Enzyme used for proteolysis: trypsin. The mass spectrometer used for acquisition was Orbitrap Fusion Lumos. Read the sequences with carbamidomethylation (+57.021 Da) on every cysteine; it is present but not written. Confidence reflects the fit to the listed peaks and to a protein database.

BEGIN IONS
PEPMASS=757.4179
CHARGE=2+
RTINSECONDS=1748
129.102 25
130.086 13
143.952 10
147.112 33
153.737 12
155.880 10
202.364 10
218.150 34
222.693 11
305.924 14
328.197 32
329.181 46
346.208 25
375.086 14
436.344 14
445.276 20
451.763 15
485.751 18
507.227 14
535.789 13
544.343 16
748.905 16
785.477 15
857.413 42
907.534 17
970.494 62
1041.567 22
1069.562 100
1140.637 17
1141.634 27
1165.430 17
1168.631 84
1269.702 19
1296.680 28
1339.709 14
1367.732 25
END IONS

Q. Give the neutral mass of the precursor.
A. Neutral mass: 1512.821 Da; formula: (m/z − 1.00728) × 2.

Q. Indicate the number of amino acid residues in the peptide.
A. The peptide is 14 residues long.

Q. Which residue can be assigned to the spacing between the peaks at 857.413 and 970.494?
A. Gap: 113.081 | Match: leucine or isoleucine (L/I) | Residue mass: 113.084

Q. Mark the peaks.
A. 147.112 [y1], 218.150 [y2], 346.208 [y3], 445.276 [y4], 544.343 [y5], 329.181 [b3], 857.413 [b8], 970.494 [b9], 485.751 [b9(2+)], 1069.562 [b10], 1168.631 [b11], 1296.680 [b12], 1367.732 [b13], 129.102 [y1-H2O], 130.086 [y1-NH3], 328.197 [y3-H2O], 1041.567 [a10], 1140.637 [a11], 748.905 [precursor-NH3(2+)]

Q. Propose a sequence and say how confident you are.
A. SIQGRADELVVQAK (confidence 0.99)

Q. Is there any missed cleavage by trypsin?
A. Total missed: 1 (after R5).

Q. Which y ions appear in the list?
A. y1, y2, y3, y4 and y5.